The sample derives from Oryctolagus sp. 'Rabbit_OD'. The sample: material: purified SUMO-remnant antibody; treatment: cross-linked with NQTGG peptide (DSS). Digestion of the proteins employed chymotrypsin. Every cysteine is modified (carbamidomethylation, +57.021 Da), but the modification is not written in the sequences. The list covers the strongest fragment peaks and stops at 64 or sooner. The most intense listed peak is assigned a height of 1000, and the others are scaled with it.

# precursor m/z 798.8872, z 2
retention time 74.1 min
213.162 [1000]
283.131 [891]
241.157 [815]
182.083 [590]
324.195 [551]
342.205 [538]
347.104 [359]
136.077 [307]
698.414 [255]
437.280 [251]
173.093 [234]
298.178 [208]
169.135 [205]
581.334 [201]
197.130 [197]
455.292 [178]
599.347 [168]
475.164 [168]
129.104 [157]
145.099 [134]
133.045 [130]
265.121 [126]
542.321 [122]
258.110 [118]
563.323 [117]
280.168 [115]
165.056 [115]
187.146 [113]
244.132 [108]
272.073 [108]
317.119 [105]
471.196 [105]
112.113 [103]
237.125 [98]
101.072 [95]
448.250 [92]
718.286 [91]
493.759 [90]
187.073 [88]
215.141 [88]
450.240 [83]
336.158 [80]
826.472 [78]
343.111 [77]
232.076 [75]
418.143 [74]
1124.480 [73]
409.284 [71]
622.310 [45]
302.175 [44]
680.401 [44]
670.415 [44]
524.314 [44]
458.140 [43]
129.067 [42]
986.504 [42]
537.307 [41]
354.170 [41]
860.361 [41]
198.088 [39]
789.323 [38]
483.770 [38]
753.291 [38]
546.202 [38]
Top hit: [+26.0157]-TLTISGVQCADAATY
ID confidence: probable, 85%
Lower-ranked matches: anything else (unlikely, 15%)
PTMs: an acetaldehyde adduct on the N-terminus
Matched intensity: 79%
Backbone bonds with an ion: 11 of 14
Observed mass: 1595.760 Da
Order taken from the database: T1-L2, A10-A12
Ion assignments:
mz,ion
101.07,Q immonium
133.05,C(cam) immonium
136.08,Y immonium
145.10,internal-AT-CO
173.09,internal-AT
182.08,y1+
187.07,internal-AD
187.15,internal-LT-CO
197.13,internal-LT-H2O
213.16,a2+
215.14,internal-LT
232.08,internal-CA
241.16,b2+
244.13,internal-SGV
258.11,internal-ADA
265.12,y2-H2O+
283.13,y2+
302.18,internal-TIS
324.20,b3-H2O+
336.16,y3-H2O+
342.21,b3+
347.10,internal-CAD
354.17,y3+
418.14,internal-CADA
437.28,b4-H2O+
455.29,b4+
475.16,internal-QCAD
524.31,b5-H2O+
542.32,b5+
581.33,b6-H2O+
599.35,b6+
670.42,a7+
680.40,b7-H2O+
698.41,b7+
753.29,y7-H2O+
826.47,b8+
986.50,b9+
1124.48,y11-H2O+